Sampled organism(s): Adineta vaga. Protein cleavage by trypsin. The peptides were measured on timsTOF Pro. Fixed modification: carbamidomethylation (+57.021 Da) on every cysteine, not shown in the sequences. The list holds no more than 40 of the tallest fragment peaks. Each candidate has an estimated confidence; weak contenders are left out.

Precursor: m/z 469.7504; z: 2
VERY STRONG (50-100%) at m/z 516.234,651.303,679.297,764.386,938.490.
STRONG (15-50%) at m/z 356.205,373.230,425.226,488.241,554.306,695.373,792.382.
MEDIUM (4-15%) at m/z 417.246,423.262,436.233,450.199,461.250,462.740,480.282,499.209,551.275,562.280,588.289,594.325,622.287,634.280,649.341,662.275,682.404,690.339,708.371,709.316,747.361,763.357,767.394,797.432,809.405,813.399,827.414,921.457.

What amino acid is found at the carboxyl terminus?
Residue: lysine (K).

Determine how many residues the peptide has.
It has 7 residues.

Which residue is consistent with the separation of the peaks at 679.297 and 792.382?
For a gap of 113.085, the match is leucine or isoleucine (L/I), with residue mass 113.084.

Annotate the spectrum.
[(356.21, "b3"), (423.26, "y3"), (488.24, "a4"), (499.21, "b4-NH3"), (516.23, "b4"), (651.30, "a5"), (662.28, "b5-NH3"), (679.30, "b5"), (764.39, "a6"), (792.38, "b6"), (938.49, "prec")]

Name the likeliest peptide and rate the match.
{"RAQCYIK": "probable, 95%"}

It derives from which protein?
STI1 domain-containing protein (XAT740_LOCUS14845, A0A814J3X3, Adineta ricciae), residues 161 to 167 (not unique: other genes encoding it, 12).